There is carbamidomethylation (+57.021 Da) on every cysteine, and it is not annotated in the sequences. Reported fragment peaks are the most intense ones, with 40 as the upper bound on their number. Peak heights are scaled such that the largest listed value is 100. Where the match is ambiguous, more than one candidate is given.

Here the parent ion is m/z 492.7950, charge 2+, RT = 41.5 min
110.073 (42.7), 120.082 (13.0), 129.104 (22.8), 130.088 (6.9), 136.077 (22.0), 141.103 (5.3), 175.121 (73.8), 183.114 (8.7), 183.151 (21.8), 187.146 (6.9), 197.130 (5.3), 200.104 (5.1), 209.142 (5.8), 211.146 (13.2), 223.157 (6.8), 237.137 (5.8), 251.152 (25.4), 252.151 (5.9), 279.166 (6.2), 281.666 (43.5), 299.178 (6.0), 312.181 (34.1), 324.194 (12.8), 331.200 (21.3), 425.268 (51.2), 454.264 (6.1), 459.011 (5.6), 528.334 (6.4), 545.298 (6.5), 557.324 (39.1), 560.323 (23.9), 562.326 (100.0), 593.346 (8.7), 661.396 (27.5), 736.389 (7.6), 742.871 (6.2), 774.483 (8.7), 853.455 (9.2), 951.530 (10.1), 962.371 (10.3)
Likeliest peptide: (pyro)-QVLVHLHR (99%)
Mods: cyclisation to pyroglutamate on the N-terminus | Theoretical neutral mass: 983.5665 Da | Cleavages seen: 6 of 7 | Observed mass: 983.575 Da | Residues the ladder does not order: Q1-V2
Fragment matches: {"175.121": "y1", "312.181": "y2", "425.268": "y3", "562.326": "y4", "281.666": "y4^2", "661.396": "y5", "331.200": "y5^2", "774.483": "y6", "324.194": "b3", "560.323": "b5", "545.298": "y4-NH3", "183.114": "a2", "209.142": "int. VH-CO", "223.157": "int. HL-CO", "237.137": "int. VH", "251.152": "int. HL", "110.073": "immonium H"}

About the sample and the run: Taxon: Homo sapiens. Spectra were acquired by HCD fragmentation.